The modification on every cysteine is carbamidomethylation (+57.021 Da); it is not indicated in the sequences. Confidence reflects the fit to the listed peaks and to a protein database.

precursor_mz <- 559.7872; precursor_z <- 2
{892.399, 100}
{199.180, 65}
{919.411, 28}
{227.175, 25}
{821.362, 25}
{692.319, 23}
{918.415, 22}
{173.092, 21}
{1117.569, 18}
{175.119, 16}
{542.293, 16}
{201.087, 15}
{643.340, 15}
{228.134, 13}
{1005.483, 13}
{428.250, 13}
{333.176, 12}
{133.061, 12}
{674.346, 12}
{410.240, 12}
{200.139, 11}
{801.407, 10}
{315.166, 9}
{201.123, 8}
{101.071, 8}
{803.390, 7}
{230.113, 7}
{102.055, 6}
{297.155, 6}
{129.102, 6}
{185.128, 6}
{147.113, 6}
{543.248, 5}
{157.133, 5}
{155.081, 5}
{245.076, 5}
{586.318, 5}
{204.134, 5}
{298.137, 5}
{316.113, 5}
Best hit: LLAESNSAGEK
Chance of being right: 98%
Lower-ranked matches: none found
PTMs: none
Elemental formula: C46H79N13O19
Precursor error: -1.5 ppm
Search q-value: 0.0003
Order not shown by the fragments: S5-A8, G9-E10
Ion assignments:
Imm-E: 102.055
y_1-H2O: 129.102
y_1: 147.113
int. LA-CO: 157.133
int. AE-CO: 173.092
int. LA: 185.128
a_2: 199.180
int. AE: 201.087
b_2: 227.175
y_3-H2O: 315.166
y_3: 333.176
y_7: 692.319
y_8: 821.362
y_9: 892.399
y_10: 1005.483

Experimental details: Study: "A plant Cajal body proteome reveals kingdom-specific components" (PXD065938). Species sampled: Nicotiana benthamiana. Recorded for this sample: material: leaf nuclear fractions and isolated Cajal bodies; extract: fluorescence-activated sorted nuclei and particles, crosslink reversed; method: label-free, Orbitrap Exploris 480, top20 HCD; pooled peak list. The protein sample was treated with trypsin for digestion. Note that fragments of known charge are reported as if singly charged.